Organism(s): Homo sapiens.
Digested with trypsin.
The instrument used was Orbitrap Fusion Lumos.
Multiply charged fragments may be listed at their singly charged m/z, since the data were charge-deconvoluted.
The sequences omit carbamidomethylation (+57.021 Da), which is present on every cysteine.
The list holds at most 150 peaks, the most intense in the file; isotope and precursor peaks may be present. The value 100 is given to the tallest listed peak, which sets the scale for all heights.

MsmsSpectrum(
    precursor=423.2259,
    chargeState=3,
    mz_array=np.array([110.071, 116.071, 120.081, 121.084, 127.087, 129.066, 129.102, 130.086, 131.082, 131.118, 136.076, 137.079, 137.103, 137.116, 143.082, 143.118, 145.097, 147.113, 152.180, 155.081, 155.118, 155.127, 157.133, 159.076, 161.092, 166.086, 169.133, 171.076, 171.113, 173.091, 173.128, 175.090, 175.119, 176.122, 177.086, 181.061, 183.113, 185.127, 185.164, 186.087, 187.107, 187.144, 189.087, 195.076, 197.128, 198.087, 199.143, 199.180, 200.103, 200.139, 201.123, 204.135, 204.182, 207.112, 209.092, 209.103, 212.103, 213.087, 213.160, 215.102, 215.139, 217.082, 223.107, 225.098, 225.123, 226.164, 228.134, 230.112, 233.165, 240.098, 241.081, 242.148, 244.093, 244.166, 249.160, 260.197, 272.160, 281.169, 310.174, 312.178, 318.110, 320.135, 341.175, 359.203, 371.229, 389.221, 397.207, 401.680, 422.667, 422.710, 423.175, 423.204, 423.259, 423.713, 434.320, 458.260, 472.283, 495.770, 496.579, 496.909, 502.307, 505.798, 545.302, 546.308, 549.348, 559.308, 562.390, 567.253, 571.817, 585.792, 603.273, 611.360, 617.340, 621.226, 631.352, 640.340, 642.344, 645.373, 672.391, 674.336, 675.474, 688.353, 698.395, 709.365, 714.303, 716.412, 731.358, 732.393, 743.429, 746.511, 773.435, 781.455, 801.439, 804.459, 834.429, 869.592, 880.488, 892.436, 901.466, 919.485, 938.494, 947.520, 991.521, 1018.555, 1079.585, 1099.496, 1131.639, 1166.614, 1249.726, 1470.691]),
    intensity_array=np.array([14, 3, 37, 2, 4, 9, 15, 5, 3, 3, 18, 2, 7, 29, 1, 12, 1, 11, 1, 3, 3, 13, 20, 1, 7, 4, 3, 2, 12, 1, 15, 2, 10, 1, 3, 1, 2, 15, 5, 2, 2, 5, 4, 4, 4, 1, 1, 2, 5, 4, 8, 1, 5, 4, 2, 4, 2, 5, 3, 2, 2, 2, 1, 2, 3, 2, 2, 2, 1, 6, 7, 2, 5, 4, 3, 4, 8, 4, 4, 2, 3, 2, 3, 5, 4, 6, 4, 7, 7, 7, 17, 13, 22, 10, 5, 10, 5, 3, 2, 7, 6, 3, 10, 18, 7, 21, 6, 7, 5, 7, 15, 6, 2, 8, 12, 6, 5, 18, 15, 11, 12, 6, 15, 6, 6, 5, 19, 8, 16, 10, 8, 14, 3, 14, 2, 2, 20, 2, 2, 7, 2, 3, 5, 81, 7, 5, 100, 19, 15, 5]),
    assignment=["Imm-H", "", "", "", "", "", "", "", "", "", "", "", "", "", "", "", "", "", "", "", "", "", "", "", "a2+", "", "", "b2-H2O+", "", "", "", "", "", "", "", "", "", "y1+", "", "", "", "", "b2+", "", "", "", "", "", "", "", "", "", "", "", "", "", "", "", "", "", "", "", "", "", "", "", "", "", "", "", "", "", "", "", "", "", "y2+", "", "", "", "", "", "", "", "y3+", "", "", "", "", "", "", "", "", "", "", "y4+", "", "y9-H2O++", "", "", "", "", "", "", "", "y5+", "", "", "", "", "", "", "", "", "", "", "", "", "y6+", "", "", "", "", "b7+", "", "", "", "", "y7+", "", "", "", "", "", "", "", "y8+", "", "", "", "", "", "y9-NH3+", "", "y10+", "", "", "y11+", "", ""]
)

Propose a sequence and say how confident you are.
TSAQHALTSVSR(+10) - very high, 99%

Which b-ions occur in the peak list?
b2 and b7.

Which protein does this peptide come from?
C-X-C chemokine receptor type 4 (CXCR4, P61073), residues 311 to 322.

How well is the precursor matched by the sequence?
A theoretical m/z of 423.2258 puts the error at +0.2 ppm.